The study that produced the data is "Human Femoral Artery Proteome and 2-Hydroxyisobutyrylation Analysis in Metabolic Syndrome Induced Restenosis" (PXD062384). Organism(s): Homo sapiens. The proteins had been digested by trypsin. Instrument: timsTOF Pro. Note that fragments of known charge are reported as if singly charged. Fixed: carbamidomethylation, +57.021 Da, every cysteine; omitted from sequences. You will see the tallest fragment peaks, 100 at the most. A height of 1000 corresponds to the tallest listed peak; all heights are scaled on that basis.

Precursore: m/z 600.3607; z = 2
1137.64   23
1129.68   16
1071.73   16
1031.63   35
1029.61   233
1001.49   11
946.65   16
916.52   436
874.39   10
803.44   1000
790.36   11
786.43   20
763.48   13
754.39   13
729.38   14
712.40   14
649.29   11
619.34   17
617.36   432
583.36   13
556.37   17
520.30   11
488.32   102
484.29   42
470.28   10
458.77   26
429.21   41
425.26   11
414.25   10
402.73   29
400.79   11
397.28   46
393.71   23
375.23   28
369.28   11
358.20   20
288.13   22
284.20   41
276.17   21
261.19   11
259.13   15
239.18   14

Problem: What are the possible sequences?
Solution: AVLLWELVTR 0.99

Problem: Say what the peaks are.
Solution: y2 276.17 | b3 284.20 | y3 375.23 | y6-NH3^2 393.71 | b4 397.28 | internal LWE 429.21 | y7^2 458.77 | y4 488.32 | b5 583.36 | y5 617.36 | b6 712.40 | y6 803.44 | y7 916.52 | y8 1029.61

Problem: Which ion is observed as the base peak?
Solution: m/z 803.44 = y6; the last 6 residues (WELVTR), charge 1+.